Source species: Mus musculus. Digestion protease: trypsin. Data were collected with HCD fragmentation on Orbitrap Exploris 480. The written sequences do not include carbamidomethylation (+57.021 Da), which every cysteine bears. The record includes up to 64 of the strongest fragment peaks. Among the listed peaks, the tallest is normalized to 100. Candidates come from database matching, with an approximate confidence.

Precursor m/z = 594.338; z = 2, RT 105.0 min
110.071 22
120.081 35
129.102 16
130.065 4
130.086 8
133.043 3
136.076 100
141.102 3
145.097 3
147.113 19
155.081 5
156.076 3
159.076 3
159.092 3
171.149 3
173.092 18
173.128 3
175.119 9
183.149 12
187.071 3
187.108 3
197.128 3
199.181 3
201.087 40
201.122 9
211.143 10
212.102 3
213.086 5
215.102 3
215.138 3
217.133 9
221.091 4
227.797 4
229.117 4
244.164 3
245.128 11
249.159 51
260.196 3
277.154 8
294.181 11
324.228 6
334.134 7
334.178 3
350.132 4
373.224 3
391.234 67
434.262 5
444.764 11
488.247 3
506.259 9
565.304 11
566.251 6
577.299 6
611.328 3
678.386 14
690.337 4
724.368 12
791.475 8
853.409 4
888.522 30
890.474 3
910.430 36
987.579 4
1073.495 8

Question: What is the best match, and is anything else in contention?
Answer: AEVPLIMSSIK - secure, 99%

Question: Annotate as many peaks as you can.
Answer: 147.11 [y1 +K]; 260.20 [y2 +I]; 434.26 [y4 +SS]; 565.30 [y5 +M]; 678.39 [y6 +I]; 791.48 [y7 +L]; 888.52 [y8 +P]; 444.76 [y8^2]; 201.09 [b2 +AE]; 129.10 [y1-H2O]; 130.09 [y1-NH3]; 173.09 [a2]; 324.23 [int. PLI]

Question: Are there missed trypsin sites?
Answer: Zero.